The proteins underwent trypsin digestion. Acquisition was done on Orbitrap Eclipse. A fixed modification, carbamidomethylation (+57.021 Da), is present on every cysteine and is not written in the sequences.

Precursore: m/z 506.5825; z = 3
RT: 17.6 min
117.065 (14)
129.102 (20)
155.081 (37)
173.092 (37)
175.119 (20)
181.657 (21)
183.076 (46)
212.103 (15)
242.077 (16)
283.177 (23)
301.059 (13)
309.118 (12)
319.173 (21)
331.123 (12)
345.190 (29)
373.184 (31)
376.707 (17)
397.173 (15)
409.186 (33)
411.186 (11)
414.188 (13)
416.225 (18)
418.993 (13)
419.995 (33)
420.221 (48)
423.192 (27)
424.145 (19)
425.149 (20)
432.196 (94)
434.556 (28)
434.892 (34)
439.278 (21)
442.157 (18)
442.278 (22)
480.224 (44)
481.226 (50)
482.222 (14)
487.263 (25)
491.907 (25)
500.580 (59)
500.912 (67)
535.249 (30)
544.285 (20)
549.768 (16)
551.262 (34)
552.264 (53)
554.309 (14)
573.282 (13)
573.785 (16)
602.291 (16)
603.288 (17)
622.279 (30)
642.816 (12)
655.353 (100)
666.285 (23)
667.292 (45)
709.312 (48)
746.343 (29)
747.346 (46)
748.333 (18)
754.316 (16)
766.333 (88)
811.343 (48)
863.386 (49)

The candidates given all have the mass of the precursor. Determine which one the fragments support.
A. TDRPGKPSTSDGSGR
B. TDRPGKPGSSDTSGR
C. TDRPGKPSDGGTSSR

Candidate B: TDRPGKPGSSDTSGR. The matched b and y ions number 10 for A, 14 for B and 9 for C.

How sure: very strong
Labelled peaks: 155.081 int. PG, 175.119 y1, 283.177 int. PGK, 319.173 y3, 345.190 a3, 373.184 b3, 376.707 b7^2, 420.221 y4, 423.192 y9-H2O^2, 432.196 y9^2, 434.556 y13^3, 434.892 y13^3 13C, 439.278 int. RPGK, 500.580 parent-H2O^3, 500.912 parent-NH3^3, 535.249 y5, 549.768 b11^2, 573.282 y12^2, 573.785 y12^2 13C, 622.279 y6, 642.816 y13-NH3^2, 655.353 b6, 709.312 y7, 766.333 y8, 863.386 y9
Another precursor seems to contribute: EAGSDAASM(+15.99)R (2+), giving 409.186 y3, 480.224 y4, 551.262 y5, 666.285 y6